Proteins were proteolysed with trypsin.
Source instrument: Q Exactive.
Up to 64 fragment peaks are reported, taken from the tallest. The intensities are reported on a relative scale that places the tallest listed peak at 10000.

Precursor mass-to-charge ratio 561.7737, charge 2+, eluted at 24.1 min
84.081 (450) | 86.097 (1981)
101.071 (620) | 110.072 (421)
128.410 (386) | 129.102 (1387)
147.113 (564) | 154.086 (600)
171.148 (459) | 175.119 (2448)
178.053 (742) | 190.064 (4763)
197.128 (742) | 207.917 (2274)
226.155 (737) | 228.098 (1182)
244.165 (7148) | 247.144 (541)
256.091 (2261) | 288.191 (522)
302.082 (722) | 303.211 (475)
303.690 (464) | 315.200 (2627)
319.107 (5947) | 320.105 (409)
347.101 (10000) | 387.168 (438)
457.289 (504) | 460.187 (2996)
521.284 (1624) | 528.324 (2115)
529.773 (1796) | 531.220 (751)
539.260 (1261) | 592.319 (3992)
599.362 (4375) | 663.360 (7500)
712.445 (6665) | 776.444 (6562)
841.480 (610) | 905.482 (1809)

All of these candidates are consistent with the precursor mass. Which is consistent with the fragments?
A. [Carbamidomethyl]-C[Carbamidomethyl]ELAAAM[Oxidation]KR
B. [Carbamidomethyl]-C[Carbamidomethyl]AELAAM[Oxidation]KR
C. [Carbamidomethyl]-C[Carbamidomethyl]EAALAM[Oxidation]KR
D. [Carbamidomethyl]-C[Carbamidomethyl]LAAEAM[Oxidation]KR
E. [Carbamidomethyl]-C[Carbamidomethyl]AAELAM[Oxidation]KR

Candidate A. Series b and y, matched ions: 10 for A, 6 for B, 6 for C, 4 for D and 4 for E.

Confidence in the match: good
Peak assignments:
mz,ion
84.081,Imm-K-NH3
86.097,Imm-L/I
175.119,y1
190.064,a1
303.211,y2
319.107,a2
347.101,b2
457.289,y4-CH4SO
460.187,b3
521.284,y4
528.324,y5-CH4SO
529.773,prec-CH4SO++
531.220,b4
592.319,y5
599.362,y6-CH4SO
663.360,y6
712.445,y7-CH4SO
776.444,y7
905.482,y8